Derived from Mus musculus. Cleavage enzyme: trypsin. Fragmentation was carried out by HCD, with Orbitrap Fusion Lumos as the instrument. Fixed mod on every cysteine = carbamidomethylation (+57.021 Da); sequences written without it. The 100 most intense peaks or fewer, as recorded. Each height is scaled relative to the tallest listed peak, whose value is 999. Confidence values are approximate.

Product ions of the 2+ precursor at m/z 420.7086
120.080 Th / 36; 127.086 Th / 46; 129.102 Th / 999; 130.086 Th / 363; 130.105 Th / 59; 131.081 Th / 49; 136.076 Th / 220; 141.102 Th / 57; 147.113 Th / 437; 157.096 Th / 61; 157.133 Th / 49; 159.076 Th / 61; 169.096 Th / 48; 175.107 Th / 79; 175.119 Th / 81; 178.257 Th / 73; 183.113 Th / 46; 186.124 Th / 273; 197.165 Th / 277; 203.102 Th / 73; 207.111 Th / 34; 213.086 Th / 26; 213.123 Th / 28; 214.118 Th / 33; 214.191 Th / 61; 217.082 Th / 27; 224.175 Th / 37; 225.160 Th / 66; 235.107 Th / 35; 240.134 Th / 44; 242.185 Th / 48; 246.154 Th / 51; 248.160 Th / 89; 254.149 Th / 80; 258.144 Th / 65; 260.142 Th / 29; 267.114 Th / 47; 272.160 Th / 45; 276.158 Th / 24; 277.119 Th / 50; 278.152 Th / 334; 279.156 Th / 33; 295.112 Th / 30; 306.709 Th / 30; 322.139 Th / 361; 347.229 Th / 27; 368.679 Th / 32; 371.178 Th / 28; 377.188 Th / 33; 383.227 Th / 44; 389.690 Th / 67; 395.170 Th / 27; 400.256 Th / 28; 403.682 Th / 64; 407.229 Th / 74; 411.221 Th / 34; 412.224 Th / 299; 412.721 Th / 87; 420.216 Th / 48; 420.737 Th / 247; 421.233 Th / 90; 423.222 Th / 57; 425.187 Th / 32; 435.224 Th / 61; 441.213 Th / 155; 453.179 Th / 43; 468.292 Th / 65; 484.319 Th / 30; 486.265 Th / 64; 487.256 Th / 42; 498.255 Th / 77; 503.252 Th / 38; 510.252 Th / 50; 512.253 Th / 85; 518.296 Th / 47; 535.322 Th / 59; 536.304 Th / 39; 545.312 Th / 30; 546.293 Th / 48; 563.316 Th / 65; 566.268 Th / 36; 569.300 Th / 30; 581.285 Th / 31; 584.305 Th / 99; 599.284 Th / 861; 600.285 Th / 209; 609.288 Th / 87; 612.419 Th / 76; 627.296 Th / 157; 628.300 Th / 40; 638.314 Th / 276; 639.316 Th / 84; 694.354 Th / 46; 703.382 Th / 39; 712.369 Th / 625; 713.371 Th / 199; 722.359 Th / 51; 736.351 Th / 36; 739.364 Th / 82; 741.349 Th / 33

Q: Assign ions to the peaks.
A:
m/z 147.11: y1
m/z 276.16: y2
m/z 423.22: y3
m/z 510.25: y4
m/z 581.29: y5
m/z 638.31: y6
m/z 739.36: y7
m/z 203.10: b2
m/z 129.10: y1-H2O
m/z 130.09: y1-NH3
m/z 258.14: y2-H2O
m/z 175.11: a2
m/z 120.08: F immonium
m/z 130.11: y1-H2O isotope
m/z 639.32: y6 isotope

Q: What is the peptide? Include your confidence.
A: TTGASFEK
Match confidence: 99%
Next best: n/a
Likely interfering peptide: KISAYMK (2+, m/z 420.74): b2 242.19, y2 278.15, b4 400.26, y3 441.21, y4 512.25, b5 563.32, y5 599.28, b6 694.35, y6 712.37